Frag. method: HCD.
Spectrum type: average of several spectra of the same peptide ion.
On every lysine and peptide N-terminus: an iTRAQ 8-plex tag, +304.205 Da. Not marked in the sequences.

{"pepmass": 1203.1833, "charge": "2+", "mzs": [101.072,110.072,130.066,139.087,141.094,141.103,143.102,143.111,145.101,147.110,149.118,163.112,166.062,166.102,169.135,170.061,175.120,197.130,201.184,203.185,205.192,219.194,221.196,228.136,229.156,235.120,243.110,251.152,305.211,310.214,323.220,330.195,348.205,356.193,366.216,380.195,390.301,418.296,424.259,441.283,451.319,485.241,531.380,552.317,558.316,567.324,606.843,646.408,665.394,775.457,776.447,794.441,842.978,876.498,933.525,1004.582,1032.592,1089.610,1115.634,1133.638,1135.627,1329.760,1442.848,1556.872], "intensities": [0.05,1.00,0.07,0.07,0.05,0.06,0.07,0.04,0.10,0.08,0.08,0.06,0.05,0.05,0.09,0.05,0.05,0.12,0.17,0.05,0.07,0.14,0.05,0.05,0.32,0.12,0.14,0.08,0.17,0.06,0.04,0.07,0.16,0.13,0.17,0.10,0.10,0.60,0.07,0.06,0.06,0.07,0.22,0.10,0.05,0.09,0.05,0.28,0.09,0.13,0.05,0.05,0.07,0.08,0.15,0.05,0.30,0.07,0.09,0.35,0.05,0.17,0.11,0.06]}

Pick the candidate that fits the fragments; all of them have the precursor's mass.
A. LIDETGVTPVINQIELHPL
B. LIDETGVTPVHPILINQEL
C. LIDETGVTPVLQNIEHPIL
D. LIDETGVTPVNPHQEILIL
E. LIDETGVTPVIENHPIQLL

Option A. Ion types: b and y; matched: 13 for A, 9 for B, 10 for C, 9 for D and 10 for E.

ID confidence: near certain, 99%
Peak annotations: 229.16 y2; 366.22 y3; 418.30 b1; 531.38 b2; 646.41 b3; 775.46 b4; 876.50 b5; 933.53 b6; 1032.59 b7; 1133.64 b8; 1329.76 b10; 1442.85 b11; 1556.87 b12; 348.21 y3-H2O; 1115.63 b8-H2O; 390.30 a1; 169.14 int. PV-CO; 197.13 int. PV; 228.14 int. IN; 235.12 int. HP; 243.11 int. NQ; 251.15 int. LH; 310.21 int. PVI; 356.19 int. INQ; 380.20 int. ELH; 424.26 int. PVIN; 485.24 int. NQIE; 552.32 int. PVINQ; 665.39 int. PVINQI; 101.07 immonium Q; 110.07 immonium H; 305.21 cleaved tag; 776.45 b4 isotope